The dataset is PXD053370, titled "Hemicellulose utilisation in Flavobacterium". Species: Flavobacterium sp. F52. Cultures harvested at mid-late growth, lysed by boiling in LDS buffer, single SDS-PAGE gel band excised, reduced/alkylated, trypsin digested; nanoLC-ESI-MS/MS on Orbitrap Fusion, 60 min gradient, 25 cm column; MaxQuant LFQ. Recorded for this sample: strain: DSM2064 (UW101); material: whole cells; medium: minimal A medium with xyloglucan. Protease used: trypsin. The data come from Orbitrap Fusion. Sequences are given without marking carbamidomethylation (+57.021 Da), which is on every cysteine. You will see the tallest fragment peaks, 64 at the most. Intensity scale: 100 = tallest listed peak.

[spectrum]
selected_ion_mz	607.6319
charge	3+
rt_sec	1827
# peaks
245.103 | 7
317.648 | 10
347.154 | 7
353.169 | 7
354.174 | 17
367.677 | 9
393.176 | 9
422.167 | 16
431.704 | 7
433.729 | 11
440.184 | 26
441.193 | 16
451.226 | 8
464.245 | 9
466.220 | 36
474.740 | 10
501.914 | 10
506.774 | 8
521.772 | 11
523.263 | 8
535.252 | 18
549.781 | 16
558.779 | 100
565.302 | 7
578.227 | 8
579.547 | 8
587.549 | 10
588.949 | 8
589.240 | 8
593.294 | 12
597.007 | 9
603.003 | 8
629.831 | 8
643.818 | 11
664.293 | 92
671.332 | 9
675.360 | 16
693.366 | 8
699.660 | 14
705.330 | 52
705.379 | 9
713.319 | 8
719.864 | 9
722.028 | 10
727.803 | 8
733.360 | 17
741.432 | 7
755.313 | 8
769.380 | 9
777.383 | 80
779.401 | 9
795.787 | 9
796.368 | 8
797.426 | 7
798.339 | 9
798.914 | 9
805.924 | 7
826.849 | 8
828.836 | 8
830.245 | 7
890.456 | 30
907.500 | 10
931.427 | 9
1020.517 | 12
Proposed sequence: TSHNPPAPELLELCDK (99%)
Mass error: -2.0 ppm; Measured neutral mass: 1819.874 Da; Stretches of unproven order: T1-N4, P8-E9, C14-K16
Peak annotations:
317.648	b6 2+
353.169	b7 2+
393.176	b8-NH3 2+
422.167	y3
440.184	b4
466.220	b9 2+
535.252	y4
549.781	y9-H2O 2+
558.779	y9 2+
643.818	b12 2+
664.293	y5
705.330	b7
777.383	y6
890.456	y7
931.427	b9